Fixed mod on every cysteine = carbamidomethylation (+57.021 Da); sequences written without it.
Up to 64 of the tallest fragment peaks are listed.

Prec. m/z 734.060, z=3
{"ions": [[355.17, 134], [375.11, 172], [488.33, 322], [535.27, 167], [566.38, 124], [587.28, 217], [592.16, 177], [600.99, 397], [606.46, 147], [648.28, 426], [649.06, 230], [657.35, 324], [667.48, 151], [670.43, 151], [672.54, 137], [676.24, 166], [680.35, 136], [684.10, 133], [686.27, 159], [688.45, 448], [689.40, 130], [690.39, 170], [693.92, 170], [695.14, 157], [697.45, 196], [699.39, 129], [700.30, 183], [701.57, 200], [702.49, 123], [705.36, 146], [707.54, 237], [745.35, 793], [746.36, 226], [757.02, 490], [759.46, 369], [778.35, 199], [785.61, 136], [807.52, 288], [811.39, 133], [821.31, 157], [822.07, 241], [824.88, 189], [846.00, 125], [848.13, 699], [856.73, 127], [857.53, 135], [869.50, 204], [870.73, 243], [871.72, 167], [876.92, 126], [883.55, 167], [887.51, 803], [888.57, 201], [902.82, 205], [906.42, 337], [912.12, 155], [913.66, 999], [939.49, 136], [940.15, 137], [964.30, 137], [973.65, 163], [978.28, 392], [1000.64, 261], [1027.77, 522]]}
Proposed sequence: HSFYPIPEQTLQATVLEVK - 99%
Modifications: none
Chemical formula: C102H158N24O30
Intensity explained: 58%
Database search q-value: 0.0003
Precursor neutral mass: 2199.158 Da
Interpreted peaks: y3 = 375.11 | y4 = 488.33 | y5 = 587.28 | y6 = 688.45 | y7 = 759.46 | y8 = 887.51 | y9 = 1000.64 | y12++ = 680.35 | b4 = 535.27 | b6 = 745.35 | b10++ = 600.99 | b11++ = 657.35 | b13++ = 757.02 | b14++ = 807.52 | b16++ = 913.66 | b17++ = 978.28 | b18++ = 1027.77 | y6-H2O = 670.43 | y8-H2O = 869.50 | b11-H2O++ = 648.28 | b15-H2O++ = 848.13 | y6 iso1 = 689.40 | b6 iso1 = 746.36 | y8 iso1 = 888.57

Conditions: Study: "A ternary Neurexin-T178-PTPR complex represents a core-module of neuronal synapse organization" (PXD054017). Species in the dataset: Mus musculus and Rattus norvegicus. Brain or neuron membrane fractions solubilized in CL-91, affinity-purified, run briefly on SDS-PAGE, lanes cut in two sections, in-gel trypsin digest; nanoLC C18, acetic acid/acetonitrile gradient, Orbitrap Elite (CID top10) or Q Exactive HF-X (HCD top25), positive mode. Recorded for this sample: material: brain membrane fraction; treatment: affinity purification with anti-TAFA2; method: Orbitrap Elite, CID top10. For digestion, trypsin was used. Precursors were fragmented using CID. Expect fragment mass errors of up to 0.5 m/z.